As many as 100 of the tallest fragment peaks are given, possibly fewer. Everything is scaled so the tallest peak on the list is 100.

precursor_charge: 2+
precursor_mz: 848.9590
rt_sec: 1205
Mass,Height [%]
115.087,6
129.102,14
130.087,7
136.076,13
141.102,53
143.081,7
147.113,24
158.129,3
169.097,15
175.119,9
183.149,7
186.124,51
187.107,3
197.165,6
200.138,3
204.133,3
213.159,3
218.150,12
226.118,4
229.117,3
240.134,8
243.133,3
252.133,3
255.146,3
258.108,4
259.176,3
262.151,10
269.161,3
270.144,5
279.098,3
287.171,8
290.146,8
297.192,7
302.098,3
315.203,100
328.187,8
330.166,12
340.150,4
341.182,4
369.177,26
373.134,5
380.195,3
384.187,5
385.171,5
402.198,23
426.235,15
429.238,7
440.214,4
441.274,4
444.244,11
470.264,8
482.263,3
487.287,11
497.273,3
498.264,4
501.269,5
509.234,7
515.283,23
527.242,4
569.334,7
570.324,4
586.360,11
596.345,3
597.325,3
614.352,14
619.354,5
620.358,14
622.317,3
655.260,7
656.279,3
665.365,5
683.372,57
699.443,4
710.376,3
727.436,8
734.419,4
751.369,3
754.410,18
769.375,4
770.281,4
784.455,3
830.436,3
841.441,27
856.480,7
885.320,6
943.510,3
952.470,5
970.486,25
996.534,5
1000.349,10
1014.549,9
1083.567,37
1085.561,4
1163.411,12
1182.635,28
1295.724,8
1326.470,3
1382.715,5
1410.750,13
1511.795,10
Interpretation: [Carbamidomethyl]-KTDIVLESAPAAEPAK
Conf.: 90%
Molecular formula: C74H125N19O26; Calculated mass: 1695.9043 Da; Backbone bonds with an ion: 14 of 15; Protein match: Protein-export membrane protein SecG (A1507_04890, A0A177NUN4); Residues the ladder does not order: P10-A11
Marked peaks: 115.087 internal-AA-CO, 129.102 y1-H2O, 130.087 y1-NH3, 141.102 internal-AP-CO, 143.081 internal-AA, 147.113 y1, 158.129 a1, 169.097 internal-AP, 186.124 b1, 200.138 y2-H2O, 213.159 internal-IV, 218.150 y2, 229.117 internal-DI, 240.134 internal-APA, 243.133 internal-LE, 259.176 a2, 269.161 b2-H2O, 270.144 b2-NH3, 287.171 b2, 297.192 y3-H2O, 315.203 y3, 328.187 internal-DIV, 330.166 internal-TDI, 369.177 internal-PAAE, 384.187 b3-H2O, 385.171 b3-NH3, 402.198 b3, 426.235 y4-H2O, 441.274 internal-DIVL, 444.244 y4, 487.287 a4, 497.273 b4-H2O, 515.283 b4, 586.360 a5, 596.345 b5-H2O, 597.325 b5-NH3, 614.352 b5, 665.365 y7-H2O, 683.372 y7, 699.443 a6, 727.436 b6, 754.410 y8, 841.441 y9, 856.480 b7, 943.510 b8, 952.470 y10-H2O, 970.486 y10, 996.534 b9-H2O, 1014.549 b9, 1083.567 y11, 1182.635 b11, 1295.724 y13, 1382.715 b13, 1410.750 y14, 1511.795 y15

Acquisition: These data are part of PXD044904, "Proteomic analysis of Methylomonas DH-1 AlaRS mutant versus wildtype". The sample was obtained from Methylomonas sp. The sample was digested using trypsin. How were the spectra acquired? On Q Exactive Plus, using HCD.